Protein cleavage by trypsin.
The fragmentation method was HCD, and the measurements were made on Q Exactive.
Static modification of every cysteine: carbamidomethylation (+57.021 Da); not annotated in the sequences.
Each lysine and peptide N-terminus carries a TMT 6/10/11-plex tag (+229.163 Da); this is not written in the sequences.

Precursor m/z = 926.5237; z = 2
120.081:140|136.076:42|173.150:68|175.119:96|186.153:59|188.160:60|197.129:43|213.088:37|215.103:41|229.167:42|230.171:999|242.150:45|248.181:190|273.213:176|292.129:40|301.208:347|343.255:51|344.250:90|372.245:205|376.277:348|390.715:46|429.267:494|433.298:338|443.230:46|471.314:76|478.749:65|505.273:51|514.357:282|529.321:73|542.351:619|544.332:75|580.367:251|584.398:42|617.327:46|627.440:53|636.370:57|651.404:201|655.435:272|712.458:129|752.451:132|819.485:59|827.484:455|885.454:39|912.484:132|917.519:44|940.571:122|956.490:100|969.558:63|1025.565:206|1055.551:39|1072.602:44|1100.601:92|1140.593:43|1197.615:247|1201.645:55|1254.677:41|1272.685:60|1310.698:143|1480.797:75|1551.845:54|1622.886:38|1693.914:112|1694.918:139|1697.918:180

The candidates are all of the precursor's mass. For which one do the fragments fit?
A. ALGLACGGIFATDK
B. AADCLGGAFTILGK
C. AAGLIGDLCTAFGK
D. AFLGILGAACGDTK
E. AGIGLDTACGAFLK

Answer: C (AAGLIGDLCTAFGK). The number of matched b and y ions is 7 for A, 6 for B, 23 for C, 3 for D and 4 for E.

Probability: 99%
Matched peaks: 230.17 = intact tag | 542.35 = b4 | 429.27 = b3 | 827.48 = b7 | 376.28 = y1 | 301.21 = b1 | 433.30 = y2 | 514.36 = a4 | 655.44 = b5 | 580.37 = y3 | 1197.62 = y9 | 1025.57 = y7 | 372.25 = b2 | 651.40 = y4 | 273.21 = a1 | 1310.70 = y10 | 120.08 = Imm-F | 752.45 = y5 | 912.48 = y6 | 712.46 = b6 | 940.57 = b8 | 1100.60 = b9 | 344.25 = a2 | 1480.80 = y12 | 1272.69 = b11 | 1201.65 = b10 | 1551.85 = y13 | 627.44 = a5 | 242.15 = int(AGL) | 917.52 = parent-H2O 2+ | 1072.60 = a9 | 1140.59 = y8 | 1254.68 = b11-H2O